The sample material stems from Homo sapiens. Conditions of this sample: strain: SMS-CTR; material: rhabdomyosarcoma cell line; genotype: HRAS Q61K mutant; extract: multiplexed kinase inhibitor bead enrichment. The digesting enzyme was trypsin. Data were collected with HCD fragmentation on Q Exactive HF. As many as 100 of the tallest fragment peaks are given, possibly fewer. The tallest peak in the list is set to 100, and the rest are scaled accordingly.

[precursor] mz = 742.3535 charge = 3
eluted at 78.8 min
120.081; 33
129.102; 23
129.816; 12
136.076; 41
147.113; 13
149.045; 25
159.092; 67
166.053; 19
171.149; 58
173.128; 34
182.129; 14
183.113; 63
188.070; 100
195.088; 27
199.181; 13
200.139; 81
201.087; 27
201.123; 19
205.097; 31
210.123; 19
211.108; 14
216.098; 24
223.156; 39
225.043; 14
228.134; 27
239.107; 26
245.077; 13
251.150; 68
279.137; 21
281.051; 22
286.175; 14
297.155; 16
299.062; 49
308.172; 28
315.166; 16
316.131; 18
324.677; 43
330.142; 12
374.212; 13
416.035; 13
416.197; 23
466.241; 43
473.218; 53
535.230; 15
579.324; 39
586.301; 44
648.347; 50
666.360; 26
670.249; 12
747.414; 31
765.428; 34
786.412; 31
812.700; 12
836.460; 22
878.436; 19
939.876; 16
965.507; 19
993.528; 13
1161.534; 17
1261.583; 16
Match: HISQISVAEDDDESLLGHLM(ox), 99%
Mods: oxidation on M20 | Formula: C93H149N25O36S | Calculated monoisotopic mass: 2224.0318 Da | Error: +3.1 ppm | From protein: Adenosine 5'-monophosphoramidase HINT1 (HINT1, P49773) | Location: 59-78 | Organism: Homo sapiens | Neutral mass: 2224.039 Da | Cleavage: one end was not made by the enzyme | Stretches of unproven order: H1-I2, S3-Q4, D10-E13, S14-L15
Explained peaks:
  251.150 b2
  473.218 y4
  648.347 b6-H2O
  586.301 y5
  466.241 b4
  324.677 b6-H2O++
  223.156 a2
  579.324 b5
  765.428 b7
  747.414 b7-H2O
  786.412 y7
  308.172 internal-LGH
  666.360 b6
  416.197 y3
  836.460 b8
  279.137 y2
  166.053 y1
  965.507 b9
  374.212 b7-H2O++